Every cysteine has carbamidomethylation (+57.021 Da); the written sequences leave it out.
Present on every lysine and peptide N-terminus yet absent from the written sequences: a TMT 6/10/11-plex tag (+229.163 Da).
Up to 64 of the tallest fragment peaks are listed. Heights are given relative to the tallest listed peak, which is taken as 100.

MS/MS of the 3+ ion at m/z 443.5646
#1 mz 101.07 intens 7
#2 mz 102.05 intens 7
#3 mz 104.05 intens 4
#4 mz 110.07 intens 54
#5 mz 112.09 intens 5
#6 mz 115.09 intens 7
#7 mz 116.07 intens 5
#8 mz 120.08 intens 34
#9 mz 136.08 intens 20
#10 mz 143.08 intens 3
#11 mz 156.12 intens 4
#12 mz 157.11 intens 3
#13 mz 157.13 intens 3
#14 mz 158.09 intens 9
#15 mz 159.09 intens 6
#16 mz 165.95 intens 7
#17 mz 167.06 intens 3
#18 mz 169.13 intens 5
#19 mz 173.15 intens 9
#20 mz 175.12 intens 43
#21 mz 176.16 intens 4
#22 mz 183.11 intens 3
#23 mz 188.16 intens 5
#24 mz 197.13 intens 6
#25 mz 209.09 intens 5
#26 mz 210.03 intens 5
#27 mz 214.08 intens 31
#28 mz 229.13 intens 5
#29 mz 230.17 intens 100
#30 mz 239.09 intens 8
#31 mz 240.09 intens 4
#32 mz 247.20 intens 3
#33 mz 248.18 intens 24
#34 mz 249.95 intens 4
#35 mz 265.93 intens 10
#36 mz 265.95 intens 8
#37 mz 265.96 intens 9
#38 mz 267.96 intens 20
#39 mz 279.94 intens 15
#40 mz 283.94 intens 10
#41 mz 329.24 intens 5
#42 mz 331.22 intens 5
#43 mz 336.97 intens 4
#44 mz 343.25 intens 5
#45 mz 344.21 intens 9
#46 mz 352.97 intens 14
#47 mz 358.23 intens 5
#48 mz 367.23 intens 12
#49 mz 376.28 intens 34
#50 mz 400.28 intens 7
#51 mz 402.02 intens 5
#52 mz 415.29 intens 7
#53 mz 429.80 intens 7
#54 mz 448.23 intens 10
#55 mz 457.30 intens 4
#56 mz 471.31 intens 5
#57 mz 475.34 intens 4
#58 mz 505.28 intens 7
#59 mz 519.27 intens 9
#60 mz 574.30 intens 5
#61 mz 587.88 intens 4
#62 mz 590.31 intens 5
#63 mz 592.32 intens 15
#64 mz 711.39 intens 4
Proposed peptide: TSSSFAAAMAR
Match probability: 99%
Not ruled out: n/a
Mods: only the fixed ones; Theoretical neutral mass: 1327.6757 Da; Precursor error: -2.8 ppm; Share of listed intensity explained: 36%; Bond coverage: 7 of 10; Source protein: Multifunctional protein CAD (CAD, P27708); Protein positions: 1976-1986; Species: Homo sapiens; Measured neutral mass: 1327.672 Da; Order not shown by the fragments: A8-A10
Matched peaks: 230.17 [whole tag] | 175.12 [y1] | 120.08 [F immonium] | 592.32 [b4] | 448.23 [y4] | 158.09 [y1-NH3] | 519.27 [y5] | 505.28 [b3] | 112.09 [R-NH3 immonium] | 574.30 [b4-H2O] | 229.13 [y2-NH3] | 590.31 [y6] | 331.22 [b1] | 104.05 [M immonium] | 157.11 [y1-H2O]

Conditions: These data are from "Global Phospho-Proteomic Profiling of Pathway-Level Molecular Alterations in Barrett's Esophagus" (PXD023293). The biological source of the sample is Homo sapiens. Sample conditions: material: esophageal biopsy; multiplexed: Barrett's esophagus, paired adjacent normal and non-Barrett's control biopsies. Protease: trypsin. Data were collected on Q Exactive HF-X. Charge deconvolution was applied to those fragments whose charge was readable.